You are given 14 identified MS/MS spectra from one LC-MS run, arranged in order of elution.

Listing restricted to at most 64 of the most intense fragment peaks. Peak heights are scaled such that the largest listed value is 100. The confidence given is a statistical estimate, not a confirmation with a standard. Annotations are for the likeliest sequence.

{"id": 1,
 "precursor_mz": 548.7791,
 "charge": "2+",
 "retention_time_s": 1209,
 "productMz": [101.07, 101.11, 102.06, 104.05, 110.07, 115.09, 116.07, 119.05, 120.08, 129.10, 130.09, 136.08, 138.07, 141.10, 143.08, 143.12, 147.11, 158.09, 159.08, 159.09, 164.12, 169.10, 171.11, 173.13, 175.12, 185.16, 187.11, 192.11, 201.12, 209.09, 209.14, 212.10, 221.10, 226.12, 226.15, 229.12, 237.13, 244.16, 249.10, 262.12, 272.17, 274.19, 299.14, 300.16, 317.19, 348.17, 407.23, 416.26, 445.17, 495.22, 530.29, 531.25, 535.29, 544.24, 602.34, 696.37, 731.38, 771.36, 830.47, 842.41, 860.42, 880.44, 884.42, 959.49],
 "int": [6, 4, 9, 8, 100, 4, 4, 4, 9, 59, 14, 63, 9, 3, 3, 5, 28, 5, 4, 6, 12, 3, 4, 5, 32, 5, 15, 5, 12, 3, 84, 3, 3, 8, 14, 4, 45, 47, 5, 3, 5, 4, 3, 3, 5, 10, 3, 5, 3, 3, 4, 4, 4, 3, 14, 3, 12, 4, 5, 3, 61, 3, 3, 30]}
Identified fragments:
- 102.06: Imm-E
- 110.07: Imm-H
- 115.09: int. AA-CO
- 143.08: int. AA
- 143.12: int. VA-CO
- 158.09: y1-NH3
- 159.09: Imm-W
- 171.11: int. VA
- 175.12: y1
- 201.12: int. VE-CO
- 209.14: a2
- 229.12: int. VE
- 237.13: b2
- 300.16: y3-NH3
- 317.19: y3
- 348.17: b3-H2O
- 416.26: y4
- 445.17: int. EEW
- 495.22: b4
- 544.24: int. VEEW
- 602.34: y5
- 731.38: y6
- 842.41: y7-H2O
- 860.42: y7
- 959.49: y8
Shortlist:
1) HVEEWVAAR - 99%
PTMs: none; Chemical formula: C49H73N15O14; Mass error: -2.3 ppm; Precursor neutral mass: 1095.544 Da

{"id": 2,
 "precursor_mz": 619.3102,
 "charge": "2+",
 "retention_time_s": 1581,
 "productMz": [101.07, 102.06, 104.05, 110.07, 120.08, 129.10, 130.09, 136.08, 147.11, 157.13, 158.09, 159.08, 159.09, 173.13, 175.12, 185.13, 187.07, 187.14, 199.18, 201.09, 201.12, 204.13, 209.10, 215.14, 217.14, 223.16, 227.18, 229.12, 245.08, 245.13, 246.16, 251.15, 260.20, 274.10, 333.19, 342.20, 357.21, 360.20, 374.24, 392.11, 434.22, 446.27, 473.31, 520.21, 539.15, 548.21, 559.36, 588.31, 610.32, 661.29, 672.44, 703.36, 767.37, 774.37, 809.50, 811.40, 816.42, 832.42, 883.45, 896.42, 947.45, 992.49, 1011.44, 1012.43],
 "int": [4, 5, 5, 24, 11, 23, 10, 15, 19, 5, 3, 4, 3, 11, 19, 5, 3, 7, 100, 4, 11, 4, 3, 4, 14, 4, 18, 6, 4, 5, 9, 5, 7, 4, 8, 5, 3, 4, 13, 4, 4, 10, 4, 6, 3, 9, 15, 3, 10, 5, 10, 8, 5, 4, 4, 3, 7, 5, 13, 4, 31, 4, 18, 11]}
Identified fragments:
- 102.06: Imm-E
- 104.05: Imm-M
- 129.10: y1-H2O
- 130.09: y1-NH3
- 147.11: y1
- 199.18: a2
- 227.18: b2
- 260.20: y2
- 342.20: b3
- 357.21: y3-NH3
- 374.24: y3
- 392.11: int. DEM[Oxidation]
- 473.31: y4
- 539.15: int. DEM[Oxidation]M[Oxidation]
- 767.37: y6
- 832.42: y7-CH4SO
- 896.42: y7
- 947.45: y8-CH4SO
- 1011.44: y8
Shortlist:
1) LIDEM[Oxidation]M[Oxidation]VNLK - 99%
PTMs: oxidation on M5 and oxidation on M6; Chemical formula: C52H92N12O18S2; Mass error: -2.9 ppm; Precursor neutral mass: 1236.606 Da

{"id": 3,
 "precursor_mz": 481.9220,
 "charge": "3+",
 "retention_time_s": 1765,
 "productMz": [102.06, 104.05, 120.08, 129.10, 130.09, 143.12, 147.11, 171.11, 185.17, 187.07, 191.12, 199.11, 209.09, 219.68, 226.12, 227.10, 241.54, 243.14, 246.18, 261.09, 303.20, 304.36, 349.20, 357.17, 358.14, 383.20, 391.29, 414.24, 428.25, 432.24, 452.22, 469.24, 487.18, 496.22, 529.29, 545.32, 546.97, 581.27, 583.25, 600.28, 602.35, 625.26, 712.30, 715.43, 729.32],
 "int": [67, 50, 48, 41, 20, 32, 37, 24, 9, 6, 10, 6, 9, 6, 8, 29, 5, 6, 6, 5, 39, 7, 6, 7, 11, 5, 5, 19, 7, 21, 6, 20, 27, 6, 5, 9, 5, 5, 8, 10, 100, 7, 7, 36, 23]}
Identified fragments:
- 102.06: Imm-E
- 104.05: Imm-M
- 129.10: y1-H2O
- 130.09: y1-NH3
- 143.12: int. IG-CO
- 147.11: y1
- 171.11: int. IG
- 187.07: int. EG
- 199.11: int. PE-CO
- 209.09: int. PE-H2O
- 226.12: b2-NH3
- 227.10: int. PE
- 243.14: b2
- 246.18: y2
- 261.09: int. EM
- 303.20: y3
- 357.17: int. GLEG
- 358.14: int. PEM
- 414.24: y4-H2O
- 432.24: y4
- 452.22: b4-NH3
- 469.24: b4
- 487.18: int. PEME
- 545.32: y5
- 583.25: b5-NH3
- 600.28: b5
- 602.35: y6
- 712.30: b6-NH3
- 715.43: y7
- 729.32: b6
Shortlist:
1) NKPEMEIGLEGVK - 99%
PTMs: none; Chemical formula: C62H106N16O21S; Mass error: +0.2 ppm; Precursor neutral mass: 1442.744 Da

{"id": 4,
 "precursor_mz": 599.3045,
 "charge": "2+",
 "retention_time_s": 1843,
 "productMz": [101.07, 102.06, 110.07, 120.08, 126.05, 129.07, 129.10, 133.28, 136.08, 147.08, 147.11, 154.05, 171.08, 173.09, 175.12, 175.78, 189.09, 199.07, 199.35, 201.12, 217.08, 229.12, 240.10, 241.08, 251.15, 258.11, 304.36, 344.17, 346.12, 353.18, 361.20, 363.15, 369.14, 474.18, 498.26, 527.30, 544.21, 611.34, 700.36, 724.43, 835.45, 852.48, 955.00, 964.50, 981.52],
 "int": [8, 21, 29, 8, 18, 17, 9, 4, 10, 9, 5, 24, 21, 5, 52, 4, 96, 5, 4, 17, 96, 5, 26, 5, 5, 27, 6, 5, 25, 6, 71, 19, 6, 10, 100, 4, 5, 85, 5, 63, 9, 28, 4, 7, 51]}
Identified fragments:
- 101.07: Imm-Q
- 102.06: Imm-E
- 110.07: Imm-H
- 175.12: y1
- 189.09: a2
- 199.07: b2-H2O
- 217.08: b2
- 240.10: int. EQ-H2O
- 251.15: int. LH
- 258.11: int. EQ
- 344.17: y2-NH3
- 346.12: b3
- 361.20: y2
- 474.18: b4
- 498.26: y3
- 611.34: y4
- 724.43: y5
- 835.45: y6-NH3
- 852.48: y6
- 964.50: y7-NH3
- 981.52: y7
Shortlist:
1) SEEQLLHWR - 99%
PTMs: none; Chemical formula: C53H80N16O16; Mass error: +0.5 ppm; Precursor neutral mass: 1196.594 Da

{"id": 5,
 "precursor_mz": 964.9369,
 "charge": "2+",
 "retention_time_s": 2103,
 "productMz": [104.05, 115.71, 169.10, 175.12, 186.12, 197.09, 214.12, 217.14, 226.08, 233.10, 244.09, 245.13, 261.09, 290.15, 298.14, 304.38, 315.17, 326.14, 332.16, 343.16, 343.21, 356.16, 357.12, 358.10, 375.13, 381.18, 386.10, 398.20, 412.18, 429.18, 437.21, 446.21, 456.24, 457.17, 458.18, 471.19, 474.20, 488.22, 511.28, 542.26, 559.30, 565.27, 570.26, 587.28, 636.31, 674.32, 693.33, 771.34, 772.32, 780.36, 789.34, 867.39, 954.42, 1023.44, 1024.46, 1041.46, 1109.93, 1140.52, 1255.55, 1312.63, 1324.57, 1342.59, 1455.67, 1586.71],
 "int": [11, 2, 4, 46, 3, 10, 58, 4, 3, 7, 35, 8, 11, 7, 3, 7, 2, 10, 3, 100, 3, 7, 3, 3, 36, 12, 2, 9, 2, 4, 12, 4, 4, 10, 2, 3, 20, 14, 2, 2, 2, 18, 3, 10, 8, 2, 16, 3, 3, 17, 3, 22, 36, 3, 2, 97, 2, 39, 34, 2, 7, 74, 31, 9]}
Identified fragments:
- 104.05: Imm-M
- 175.12: y1
- 186.12: a2
- 197.09: b2-NH3
- 214.12: b2
- 217.14: int. ML-CO
- 226.08: int. NE-H2O
- 233.10: int. EM-CO
- 244.09: int. NE
- 245.13: int. ML
- 261.09: int. EM
- 290.15: y2
- 315.17: a3
- 326.14: b3-NH3
- 343.16: b3
- 357.12: int. NEM-H2O
- 375.13: int. NEM
- 437.21: y3
- 446.21: a4
- 457.17: b4-NH3
- 474.20: b4
- 488.22: int. NEML
- 565.27: y5
- 570.26: b5-NH3
- 587.28: b5
- 636.31: y6
- 674.32: b6
- 693.33: y7
- 771.34: b7-H2O
- 772.32: b7-NH3
- 780.36: y8
- 789.34: b7
- 867.39: y9
- 954.42: y10
- 1023.44: y11-H2O
- 1041.46: y11
- 1140.52: y12
- 1255.55: y13
- 1324.57: y14-H2O
- 1342.59: y14
- 1455.67: y15
- 1586.71: y16
Shortlist:
1) VNEMLSDVSSSSGAGAFDR - 99%
PTMs: none; Chemical formula: C78H125N23O32S; Mass error: +0.6 ppm; Precursor neutral mass: 1927.859 Da

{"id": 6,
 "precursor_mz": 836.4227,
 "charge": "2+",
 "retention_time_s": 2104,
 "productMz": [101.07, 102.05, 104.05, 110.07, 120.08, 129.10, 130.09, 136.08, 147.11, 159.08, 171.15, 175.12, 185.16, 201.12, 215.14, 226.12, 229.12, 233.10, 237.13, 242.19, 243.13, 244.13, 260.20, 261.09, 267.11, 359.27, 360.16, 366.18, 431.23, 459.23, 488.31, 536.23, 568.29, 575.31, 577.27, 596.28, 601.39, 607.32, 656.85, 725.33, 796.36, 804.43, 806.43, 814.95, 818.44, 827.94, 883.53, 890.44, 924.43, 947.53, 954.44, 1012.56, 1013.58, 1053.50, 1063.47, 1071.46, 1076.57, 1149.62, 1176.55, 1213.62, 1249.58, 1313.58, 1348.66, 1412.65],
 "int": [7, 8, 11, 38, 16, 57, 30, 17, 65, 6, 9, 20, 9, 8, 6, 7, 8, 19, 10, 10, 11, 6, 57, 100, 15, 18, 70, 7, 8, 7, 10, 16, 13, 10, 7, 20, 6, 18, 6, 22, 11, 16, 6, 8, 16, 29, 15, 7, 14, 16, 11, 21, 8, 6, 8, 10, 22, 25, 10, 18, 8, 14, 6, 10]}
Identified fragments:
- 101.07: Imm-Q
- 102.05: Imm-E
- 104.05: Imm-M
- 110.07: Imm-H
- 129.10: y1-H2O
- 130.09: y1-NH3
- 147.11: y1
- 201.12: int. EV-CO
- 215.14: int. LE-CO
- 229.12: int. EV
- 233.10: a2
- 237.13: int. VH
- 242.19: y2-H2O
- 243.13: int. LE
- 260.20: y2
- 261.09: b2
- 267.11: int. HE
- 359.27: y3
- 360.16: b3
- 366.18: int. VHE
- 431.23: a4
- 459.23: b4
- 488.31: y4
- 536.23: b9²⁺
- 568.29: a5
- 575.31: y10-CH4SO²⁺
- 596.28: b5
- 601.39: y5
- 607.32: y10²⁺
- 656.85: y11²⁺
- 725.33: b6
- 796.36: b7
- 804.43: precursor-CH4SO²⁺
- 883.53: y8-CH4SO
- 924.43: b8
- 947.53: y8
- 1012.56: y9-CH4SO
- 1071.46: b9
- 1076.57: y9
- 1149.62: y10-CH4SO
- 1213.62: y10
- 1249.58: b11-CH4SO
- 1313.58: b11
- 1348.66: b12-CH4SO
- 1412.65: b12
Shortlist:
1) MEVVHEAQM[Oxidation]LEVLK - 99%
PTMs: oxidation on M9; Chemical formula: C72H122N18O23S2; Mass error: -3.8 ppm; Precursor neutral mass: 1670.831 Da

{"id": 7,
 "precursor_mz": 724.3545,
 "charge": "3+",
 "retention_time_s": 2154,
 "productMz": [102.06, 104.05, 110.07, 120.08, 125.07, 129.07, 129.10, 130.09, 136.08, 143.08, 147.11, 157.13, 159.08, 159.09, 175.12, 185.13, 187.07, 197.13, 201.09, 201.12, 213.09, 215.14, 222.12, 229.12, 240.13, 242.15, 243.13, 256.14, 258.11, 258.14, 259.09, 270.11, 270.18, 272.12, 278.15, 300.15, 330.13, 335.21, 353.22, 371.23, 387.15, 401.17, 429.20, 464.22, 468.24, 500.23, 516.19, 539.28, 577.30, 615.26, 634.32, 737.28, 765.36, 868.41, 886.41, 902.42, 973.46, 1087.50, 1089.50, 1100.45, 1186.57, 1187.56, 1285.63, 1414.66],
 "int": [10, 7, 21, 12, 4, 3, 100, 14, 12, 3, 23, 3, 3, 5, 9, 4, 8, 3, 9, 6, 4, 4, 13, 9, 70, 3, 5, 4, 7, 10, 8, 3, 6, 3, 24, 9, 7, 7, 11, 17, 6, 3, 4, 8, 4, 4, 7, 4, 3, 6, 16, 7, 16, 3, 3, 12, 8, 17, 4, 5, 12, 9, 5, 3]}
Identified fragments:
- 102.06: a1
- 104.05: Imm-M
- 110.07: Imm-H
- 129.10: y1-H2O
- 130.09: y1-NH3
- 143.08: int. AA
- 147.11: y1
- 159.08: int. DA-CO
- 187.07: int. DA
- 201.09: int. AE
- 201.12: int. ID-CO
- 229.12: int. ID
- 240.13: b2-H2O
- 258.11: int. DAA
- 258.14: b2
- 259.09: int. EE
- 272.12: int. AAE
- 278.15: y2
- 300.15: int. IDA
- 330.13: int. AEE
- 353.22: b3-H2O
- 371.23: b3
- 387.15: int. DAAE
- 401.17: int. AAEE
- 429.20: int. AEEV
- 464.22: y4
- 468.24: b4-H2O
- 539.28: b5-H2O
- 577.30: y5
- 634.32: y6
- 765.36: y7
- 868.41: b8-H2O
- 886.41: b8
- 902.42: y8
- 973.46: y9
- 1087.50: y10
- 1186.57: y11
- 1285.63: y12
- 1414.66: y13
Shortlist:
1) EKIDAAEEVVNAHMGLGEMK - 99%
PTMs: none; Chemical formula: C91H151N25O32S2; Mass error: +0.8 ppm; Precursor neutral mass: 2170.042 Da

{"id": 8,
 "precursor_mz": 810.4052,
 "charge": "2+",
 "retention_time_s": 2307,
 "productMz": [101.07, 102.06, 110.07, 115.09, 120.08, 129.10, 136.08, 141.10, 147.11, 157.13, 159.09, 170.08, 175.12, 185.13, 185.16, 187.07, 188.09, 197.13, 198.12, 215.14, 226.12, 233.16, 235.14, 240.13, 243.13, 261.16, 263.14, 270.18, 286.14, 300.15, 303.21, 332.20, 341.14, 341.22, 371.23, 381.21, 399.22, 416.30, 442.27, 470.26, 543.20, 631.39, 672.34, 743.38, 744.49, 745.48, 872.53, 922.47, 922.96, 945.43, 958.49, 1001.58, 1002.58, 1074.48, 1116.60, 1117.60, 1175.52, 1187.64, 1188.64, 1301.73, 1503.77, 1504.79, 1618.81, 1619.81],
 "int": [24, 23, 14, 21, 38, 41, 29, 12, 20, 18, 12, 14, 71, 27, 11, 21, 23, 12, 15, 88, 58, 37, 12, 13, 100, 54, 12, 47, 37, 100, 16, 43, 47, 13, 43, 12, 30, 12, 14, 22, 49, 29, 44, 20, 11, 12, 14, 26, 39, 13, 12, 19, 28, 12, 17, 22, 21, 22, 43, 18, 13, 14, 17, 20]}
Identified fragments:
- 102.06: Imm-E
- 120.08: Imm-F
- 129.10: y1-H2O
- 147.11: y1
- 233.16: a2
- 261.16: b2
- 332.20: b3
- 672.34: y6
- 743.38: y7
- 945.43: y9
- 1074.48: y10
- 1175.52: y11
Shortlist:
1) FLALTESDAPPEAMK - 99%
PTMs: none; Chemical formula: C72H114N16O24S; Mass error: +2.8 ppm; Precursor neutral mass: 1618.796 Da

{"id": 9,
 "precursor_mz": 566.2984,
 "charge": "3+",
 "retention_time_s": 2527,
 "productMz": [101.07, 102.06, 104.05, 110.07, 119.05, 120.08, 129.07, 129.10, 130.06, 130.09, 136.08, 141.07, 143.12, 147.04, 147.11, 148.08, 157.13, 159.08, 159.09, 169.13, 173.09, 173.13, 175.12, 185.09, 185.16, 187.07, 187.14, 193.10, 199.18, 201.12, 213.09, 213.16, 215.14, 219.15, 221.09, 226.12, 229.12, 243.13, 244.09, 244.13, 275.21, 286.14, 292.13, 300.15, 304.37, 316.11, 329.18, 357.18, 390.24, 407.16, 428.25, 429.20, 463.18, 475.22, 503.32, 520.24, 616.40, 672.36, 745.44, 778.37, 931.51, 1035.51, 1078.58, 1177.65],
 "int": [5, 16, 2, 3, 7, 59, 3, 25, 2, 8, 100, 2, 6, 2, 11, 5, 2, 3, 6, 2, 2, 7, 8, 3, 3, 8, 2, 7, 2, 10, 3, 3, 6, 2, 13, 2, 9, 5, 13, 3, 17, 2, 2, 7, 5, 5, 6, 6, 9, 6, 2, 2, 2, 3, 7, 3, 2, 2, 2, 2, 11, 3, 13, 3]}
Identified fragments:
- 101.07: int. GA-CO
- 102.06: Imm-E
- 120.08: Imm-F
- 129.07: int. GA
- 129.10: y1-H2O
- 130.09: y1-NH3
- 136.08: Imm-Y
- 147.11: y1
- 159.08: int. AD-CO
- 185.16: int. LV-CO
- 187.07: int. AD
- 193.10: a2
- 201.12: int. DL-CO
- 213.16: int. LV
- 215.14: int. EI-CO
- 221.09: b2
- 229.12: int. DL
- 243.13: int. EI
- 244.09: int. GAD
- 244.13: int. DK
- 275.21: y2
- 292.13: b3
- 300.15: int. ADL
- 316.11: int. GEE
- 357.18: int. GADL
- 390.24: y3
- 407.16: b4
- 429.20: int. GEEI
- 463.18: int. FGEE
- 503.32: y4
- 520.24: b5
- 616.40: y5
- 745.44: y6
- 931.51: y8
- 1078.58: y9
- 1177.65: y10
Shortlist:
1) YGADLVFGEEIIDKK - 99%
PTMs: none; Chemical formula: C78H121N17O25; Mass error: +0.8 ppm; Precursor neutral mass: 1695.873 Da

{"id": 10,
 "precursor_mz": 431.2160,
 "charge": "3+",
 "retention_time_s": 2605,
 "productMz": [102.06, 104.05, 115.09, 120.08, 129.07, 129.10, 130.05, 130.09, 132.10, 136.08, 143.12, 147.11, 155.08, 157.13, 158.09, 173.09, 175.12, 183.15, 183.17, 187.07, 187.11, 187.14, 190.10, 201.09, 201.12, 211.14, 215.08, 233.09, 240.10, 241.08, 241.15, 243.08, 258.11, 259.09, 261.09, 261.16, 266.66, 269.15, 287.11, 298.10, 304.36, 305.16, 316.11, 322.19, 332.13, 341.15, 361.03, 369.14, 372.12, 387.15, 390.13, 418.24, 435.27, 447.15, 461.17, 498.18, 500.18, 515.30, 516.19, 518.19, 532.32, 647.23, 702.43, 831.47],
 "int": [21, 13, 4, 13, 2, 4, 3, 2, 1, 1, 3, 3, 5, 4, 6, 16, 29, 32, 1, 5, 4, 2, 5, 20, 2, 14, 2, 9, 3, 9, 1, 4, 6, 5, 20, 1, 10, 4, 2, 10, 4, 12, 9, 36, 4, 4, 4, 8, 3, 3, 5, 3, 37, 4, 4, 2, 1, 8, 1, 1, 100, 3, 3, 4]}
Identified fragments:
- 102.06: Imm-E
- 104.05: Imm-M
- 120.08: Imm-F
- 158.09: y1-NH3
- 173.09: a2
- 175.12: y1
- 183.15: int. LP-CO
- 187.07: int. EG
- 201.09: b2
- 211.14: int. LP
- 233.09: int. EM-CO
- 241.08: int. EE-H2O
- 243.08: int. EM-H2O
- 259.09: int. EE
- 261.09: int. EM
- 261.16: int. LF
- 266.66: y4²⁺
- 298.10: int. EEG-H2O
- 305.16: y2-NH3
- 316.11: int. EEG
- 322.19: y2
- 332.13: b3
- 372.12: int. EME-H2O
- 390.13: int. EME
- 418.24: y3-NH3
- 435.27: y3
- 447.15: int. MEEG
- 461.17: b4
- 515.30: y4-NH3
- 532.32: y4
- 647.23: b6
- 702.43: y6
- 831.47: y7
Shortlist:
1) AEMEEGLPLFR - 99%
PTMs: none; Chemical formula: C57H90N14O18S; Mass error: -1.3 ppm; Precursor neutral mass: 1290.626 Da

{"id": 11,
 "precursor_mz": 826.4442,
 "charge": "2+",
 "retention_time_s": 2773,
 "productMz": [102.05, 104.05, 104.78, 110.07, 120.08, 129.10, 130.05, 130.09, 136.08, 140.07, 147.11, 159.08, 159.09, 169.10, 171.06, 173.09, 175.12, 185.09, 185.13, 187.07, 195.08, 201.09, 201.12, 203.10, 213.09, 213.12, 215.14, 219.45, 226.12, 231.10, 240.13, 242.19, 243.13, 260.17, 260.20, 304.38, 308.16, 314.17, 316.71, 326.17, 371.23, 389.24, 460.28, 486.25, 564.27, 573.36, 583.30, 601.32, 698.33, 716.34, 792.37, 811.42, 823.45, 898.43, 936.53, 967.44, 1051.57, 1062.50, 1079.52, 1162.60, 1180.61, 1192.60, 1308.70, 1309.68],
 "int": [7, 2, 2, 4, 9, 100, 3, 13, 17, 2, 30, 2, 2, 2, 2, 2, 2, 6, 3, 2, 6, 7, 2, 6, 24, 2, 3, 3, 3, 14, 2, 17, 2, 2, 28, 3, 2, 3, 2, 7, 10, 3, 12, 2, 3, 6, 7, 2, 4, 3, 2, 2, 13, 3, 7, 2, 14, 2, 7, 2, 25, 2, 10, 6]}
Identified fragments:
- 102.05: a1
- 129.10: y1-H2O
- 130.09: y1-NH3
- 136.08: Imm-Y
- 147.11: y1
- 173.09: int. AE-CO
- 185.13: int. LA
- 201.09: int. AE
- 201.12: int. IS
- 203.10: a2
- 213.09: b2-H2O
- 215.14: int. TL
- 231.10: b2
- 242.19: y2-H2O
- 243.13: int. EL
- 260.20: y2
- 314.17: int. LAE
- 326.17: b3-H2O
- 371.23: y3-H2O
- 389.24: y3
- 460.28: y4
- 486.25: int. LKED
- 573.36: y5
- 583.30: b5-H2O
- 601.32: b5
- 698.33: b6-H2O
- 716.34: b6
- 811.42: b7-H2O
- 823.45: y7
- 936.53: y8
- 1051.57: y9
- 1062.50: b9-NH3
- 1079.52: b9
- 1162.60: y10-H2O
- 1180.61: y10
- 1192.60: b10
- 1308.70: y11
Shortlist:
1) ETLKEDISYLAELK - 99%
PTMs: none; Chemical formula: C74H122N16O26; Mass error: +1.3 ppm; Precursor neutral mass: 1650.874 Da

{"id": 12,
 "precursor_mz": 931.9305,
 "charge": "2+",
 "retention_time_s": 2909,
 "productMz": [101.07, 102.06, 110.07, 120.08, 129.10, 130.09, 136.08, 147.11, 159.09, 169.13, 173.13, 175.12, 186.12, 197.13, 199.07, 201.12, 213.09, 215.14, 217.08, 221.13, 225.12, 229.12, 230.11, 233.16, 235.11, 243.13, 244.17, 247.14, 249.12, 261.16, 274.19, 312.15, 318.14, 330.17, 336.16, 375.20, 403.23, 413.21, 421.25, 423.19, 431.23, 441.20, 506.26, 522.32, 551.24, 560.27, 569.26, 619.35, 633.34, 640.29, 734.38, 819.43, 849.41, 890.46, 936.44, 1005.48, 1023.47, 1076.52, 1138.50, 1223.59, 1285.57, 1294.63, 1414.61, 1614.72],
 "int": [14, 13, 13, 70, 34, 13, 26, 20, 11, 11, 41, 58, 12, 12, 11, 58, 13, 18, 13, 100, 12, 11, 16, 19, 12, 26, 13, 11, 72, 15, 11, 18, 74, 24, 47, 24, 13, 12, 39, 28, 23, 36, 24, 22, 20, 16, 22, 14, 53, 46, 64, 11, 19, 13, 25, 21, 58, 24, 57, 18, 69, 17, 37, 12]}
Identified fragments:
- 102.06: Imm-E
- 120.08: Imm-F
- 173.13: int. SL-CO
- 175.12: y1
- 201.12: int. SL
- 213.09: int. PD
- 215.14: int. LE-CO
- 221.13: a2
- 225.12: int. LE-H2O
- 235.11: int. FS
- 243.13: int. LE
- 247.14: int. FV
- 249.12: b2
- 274.19: y2
- 318.14: b3-H2O
- 330.17: int. SLE
- 336.16: b3
- 421.25: y3
- 431.23: b4-H2O
- 560.27: b5-H2O
- 633.34: y5
- 734.38: y6
- 849.41: y7
- 936.44: y8
- 1023.47: y9
- 1138.50: y10
- 1285.57: y11
- 1414.61: y12
- 1614.72: y14
Shortlist:
1) TFSLEFDSSDTPDFVR - 99%
PTMs: none; Chemical formula: C83H119N19O30; Mass error: +5.1 ppm; Precursor neutral mass: 1861.846 Da

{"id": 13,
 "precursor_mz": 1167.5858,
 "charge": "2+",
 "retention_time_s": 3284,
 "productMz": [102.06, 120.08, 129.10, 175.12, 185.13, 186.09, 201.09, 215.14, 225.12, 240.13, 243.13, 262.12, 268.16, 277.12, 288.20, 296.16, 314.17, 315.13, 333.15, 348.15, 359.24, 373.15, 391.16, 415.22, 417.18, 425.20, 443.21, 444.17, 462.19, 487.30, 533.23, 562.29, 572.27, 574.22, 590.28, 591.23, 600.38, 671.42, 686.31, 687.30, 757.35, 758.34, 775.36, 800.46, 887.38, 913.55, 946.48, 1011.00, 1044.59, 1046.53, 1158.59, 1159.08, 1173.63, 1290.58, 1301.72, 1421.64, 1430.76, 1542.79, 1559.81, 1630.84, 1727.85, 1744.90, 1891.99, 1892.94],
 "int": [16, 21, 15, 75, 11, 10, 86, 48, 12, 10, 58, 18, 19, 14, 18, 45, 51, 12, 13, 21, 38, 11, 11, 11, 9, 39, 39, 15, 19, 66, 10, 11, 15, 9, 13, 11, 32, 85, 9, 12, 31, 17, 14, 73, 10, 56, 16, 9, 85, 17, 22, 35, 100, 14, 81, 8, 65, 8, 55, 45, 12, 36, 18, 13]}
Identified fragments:
- 102.06: a1
- 120.08: Imm-F
- 175.12: y1
- 185.13: int. LA
- 186.09: int. NA
- 201.09: int. AE
- 215.14: a2
- 225.12: b2-H2O
- 243.13: b2
- 262.12: int. FN
- 277.12: int. EF
- 288.20: y2
- 296.16: b3-H2O
- 314.17: b3
- 315.13: int. NAE
- 333.15: int. FNA
- 348.15: int. AEF
- 359.24: y3
- 373.15: int. EFN-H2O
- 391.16: int. EFN
- 415.22: a4
- 425.20: b4-H2O
- 443.21: b4
- 444.17: int. NAEE
- 487.30: y4
- 562.29: a5
- 572.27: b5-H2O
- 590.28: b5
- 600.38: y5
- 671.42: y6
- 686.31: b6-H2O
- 687.30: b6-NH3
- 757.35: b7-H2O
- 758.34: b7-NH3
- 775.36: b7
- 800.46: y7
- 887.38: b8-NH3
- 913.55: y8
- 946.48: y16²⁺
- 1011.00: y17²⁺
- 1044.59: y9
- 1046.53: y18²⁺
- 1159.08: precursor-NH3²⁺
- 1173.63: y10
- 1290.58: b11
- 1301.72: y11
- 1430.76: y12
- 1542.79: y13-NH3
- 1559.81: y13
- 1630.84: y14
- 1727.85: y15-NH3
- 1744.90: y15
Shortlist:
1) ELAEFNAEEKEMLEAIQALR - 99%
PTMs: none; Chemical formula: C101H164N26O35S; Mass error: -0.1 ppm; Precursor neutral mass: 2333.157 Da

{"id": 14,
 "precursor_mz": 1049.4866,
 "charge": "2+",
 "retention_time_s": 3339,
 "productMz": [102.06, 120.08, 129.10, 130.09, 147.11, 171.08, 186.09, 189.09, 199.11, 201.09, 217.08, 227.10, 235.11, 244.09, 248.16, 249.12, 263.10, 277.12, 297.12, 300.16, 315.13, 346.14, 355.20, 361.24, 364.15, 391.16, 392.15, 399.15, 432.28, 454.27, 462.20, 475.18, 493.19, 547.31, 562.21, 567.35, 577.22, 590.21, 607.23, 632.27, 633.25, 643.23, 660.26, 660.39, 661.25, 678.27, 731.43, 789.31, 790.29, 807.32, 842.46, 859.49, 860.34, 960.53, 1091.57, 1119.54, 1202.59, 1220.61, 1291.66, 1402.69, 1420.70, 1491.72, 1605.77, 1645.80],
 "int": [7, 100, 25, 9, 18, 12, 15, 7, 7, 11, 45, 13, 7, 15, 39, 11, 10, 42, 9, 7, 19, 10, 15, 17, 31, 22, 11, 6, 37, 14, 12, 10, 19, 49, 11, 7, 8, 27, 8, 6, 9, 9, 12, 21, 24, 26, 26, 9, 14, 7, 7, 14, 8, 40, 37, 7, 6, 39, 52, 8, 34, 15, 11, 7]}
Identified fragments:
- 102.06: Imm-E
- 120.08: Imm-F
- 129.10: y1-H2O
- 130.09: y1-NH3
- 147.11: y1
- 186.09: int. NA
- 189.09: a2
- 201.09: int. AE
- 217.08: b2
- 235.11: int. DF-CO
- 244.09: int. EN
- 249.12: int. FE-CO
- 263.10: int. DF
- 277.12: int. FE
- 297.12: int. ENA-H2O
- 315.13: int. ENA
- 346.14: b3-H2O
- 364.15: b3
- 391.16: int. FEN
- 392.15: int. DFE
- 462.20: int. FENA
- 475.18: b4-H2O
- 493.19: b4
- 547.31: y5
- 590.21: b5-NH3
- 607.23: b5
- 660.26: b6-H2O
- 660.39: y6
- 661.25: b6-NH3
- 678.27: b6
- 731.43: y7
- 790.29: b7-NH3
- 807.32: b7
- 842.46: y8-NH3
- 859.49: y8
- 860.34: b8-H2O
- 960.53: y9
- 1091.57: y10
- 1220.61: y11
- 1291.66: y12
- 1402.69: y13-H2O
- 1420.70: y13
- 1491.72: y14
- 1605.77: y15
Shortlist:
1) TDFENAEAEMTQAIEALSK - 99%
PTMs: none; Chemical formula: C88H140N22O35S; Mass error: +0.7 ppm; Precursor neutral mass: 2096.959 Da

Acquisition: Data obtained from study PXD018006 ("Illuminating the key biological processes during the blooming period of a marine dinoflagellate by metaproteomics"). The sample was taken from Prorocentrum donghaiense. Trypsin digestion, Strata-X C18 desalting, high-pH reversed-phase fractionation into 10 fractions, each analysed twice by nano-LC-MS/MS on a Q Exactive HF, data-dependent top-30 acquisition, label-free. Sample conditions: material: cells (field phytoplankton); setting: coastal sea, dinoflagellate bloom area; extract: tryptic peptides, high-pH reversed-phase fraction. The protease here was trypsin. Instrument: Q Exactive HF (fragmentation by HCD).